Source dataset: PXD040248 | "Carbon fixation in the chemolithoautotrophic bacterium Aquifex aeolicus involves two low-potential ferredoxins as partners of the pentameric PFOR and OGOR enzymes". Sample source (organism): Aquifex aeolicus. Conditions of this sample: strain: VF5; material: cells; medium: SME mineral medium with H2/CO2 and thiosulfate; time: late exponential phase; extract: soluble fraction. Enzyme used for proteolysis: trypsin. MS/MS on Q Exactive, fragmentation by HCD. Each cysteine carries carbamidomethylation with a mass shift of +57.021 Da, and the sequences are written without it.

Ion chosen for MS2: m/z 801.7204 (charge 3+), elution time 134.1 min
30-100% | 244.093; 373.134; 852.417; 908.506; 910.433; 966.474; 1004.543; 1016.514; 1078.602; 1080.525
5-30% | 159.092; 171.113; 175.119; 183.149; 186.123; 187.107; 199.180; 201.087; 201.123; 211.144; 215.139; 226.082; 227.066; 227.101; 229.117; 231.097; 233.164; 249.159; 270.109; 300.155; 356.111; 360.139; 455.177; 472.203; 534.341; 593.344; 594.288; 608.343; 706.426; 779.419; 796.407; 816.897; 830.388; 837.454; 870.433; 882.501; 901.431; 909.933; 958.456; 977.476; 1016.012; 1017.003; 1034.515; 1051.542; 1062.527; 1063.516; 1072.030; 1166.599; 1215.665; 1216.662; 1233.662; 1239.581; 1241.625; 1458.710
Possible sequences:
1) DQEVIDACNE(me)HGIAMIFTGLR [very likely]
Modifications: methylation on E10; Precursor error: +1.5 ppm; Bond coverage: 13 of 20; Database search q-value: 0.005; Protein match: Bifunctional purine biosynthesis protein PurH (purH, O67775); Organism: Aquifex aeolicus; Neutral mass: 2402.139 Da
Assignments:
m/z 171.113: int GI
m/z 175.119: y1
m/z 201.123: int EV-CO
m/z 226.082: b2-H2O
m/z 227.066: b2-NH3
m/z 229.117: int EV
m/z 244.093: b2
m/z 300.155: int IDA
m/z 356.111: b3-NH3
m/z 373.134: b3
m/z 455.177: b4-NH3
m/z 472.203: b4
m/z 593.344: y5
m/z 608.343: y11 2+
m/z 706.426: y6
m/z 816.897: y14 2+
m/z 837.454: y7
m/z 852.417: y15 2+
m/z 901.431: y16-NH3 2+
m/z 908.506: y8
m/z 909.933: y16 2+
m/z 910.433: y16 2+ isotope
m/z 966.474: y17 2+
m/z 1004.543: y9-NH3
m/z 1016.012: y18 2+
m/z 1016.514: y18 2+ isotope
m/z 1072.030: y19-NH3 2+
m/z 1078.602: y10
m/z 1080.525: y19 2+
m/z 1215.665: y11
m/z 1216.662: y11 isotope